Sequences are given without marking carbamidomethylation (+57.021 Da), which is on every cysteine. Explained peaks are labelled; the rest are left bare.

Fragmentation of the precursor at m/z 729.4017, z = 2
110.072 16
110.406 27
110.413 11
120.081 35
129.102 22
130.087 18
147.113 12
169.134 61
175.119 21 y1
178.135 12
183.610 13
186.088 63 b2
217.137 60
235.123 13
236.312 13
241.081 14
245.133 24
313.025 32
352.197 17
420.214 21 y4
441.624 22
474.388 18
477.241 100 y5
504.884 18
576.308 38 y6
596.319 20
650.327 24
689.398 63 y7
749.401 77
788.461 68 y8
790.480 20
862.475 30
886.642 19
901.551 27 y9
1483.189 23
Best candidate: GQIQ(+0.98)EIVLVGGSTR
Posterior probability: 0.95
Not ruled out: -
Calculated mass: 1456.7886 Da
Mass error: +0.2 ppm
Share of listed intensity explained: 37%
Bonds covered: 8 of 13
Source protein: Heat shock-related 70 kDa protein 2 (HSPA2, P54652)
Position in protein: 332-345
Species: Homo sapiens
Residues the ladder does not order: G1-Q2, I3-E5, G11-T13

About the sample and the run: Sample from Homo sapiens. The sample was digested using trypsin. Tandem mass spectra were obtained by HCD.